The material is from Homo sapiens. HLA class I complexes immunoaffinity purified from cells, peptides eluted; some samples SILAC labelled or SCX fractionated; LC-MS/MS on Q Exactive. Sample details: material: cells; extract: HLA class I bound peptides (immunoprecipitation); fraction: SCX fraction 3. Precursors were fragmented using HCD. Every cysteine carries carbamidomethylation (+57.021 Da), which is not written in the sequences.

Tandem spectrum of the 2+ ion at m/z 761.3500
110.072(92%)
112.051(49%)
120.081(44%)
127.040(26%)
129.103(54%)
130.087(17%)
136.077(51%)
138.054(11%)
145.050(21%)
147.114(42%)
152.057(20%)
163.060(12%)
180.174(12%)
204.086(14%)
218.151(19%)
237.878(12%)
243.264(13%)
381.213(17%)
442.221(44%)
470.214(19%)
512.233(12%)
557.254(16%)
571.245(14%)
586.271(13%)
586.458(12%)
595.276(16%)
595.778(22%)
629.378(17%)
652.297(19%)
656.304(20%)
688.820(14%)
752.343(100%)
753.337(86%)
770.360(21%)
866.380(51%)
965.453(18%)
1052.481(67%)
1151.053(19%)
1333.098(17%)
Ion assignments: Imm-H (110.072), Imm-F (120.081), y1-H2O (129.103), y1-NH3 (130.087), Imm-Y (136.077), y1 (147.114), y2 (218.151), y3 (381.213), a4 (442.221), b4 (470.214), b5 (557.254), b10²⁺ (571.245), y10-H2O²⁺ (586.271), y10²⁺ (595.276), y10²⁺+i (595.778), y11²⁺ (652.297), b6 (656.304), y6 (752.343), b7-NH3 (753.337), b7 (770.360), y7 (866.380), y8 (965.453), y9 (1052.481)
Peptide call: FANHSVNPNCYAK (confidence 99%)
Modifications: only the fixed ones | Calculated monoisotopic mass: 1520.6830 Da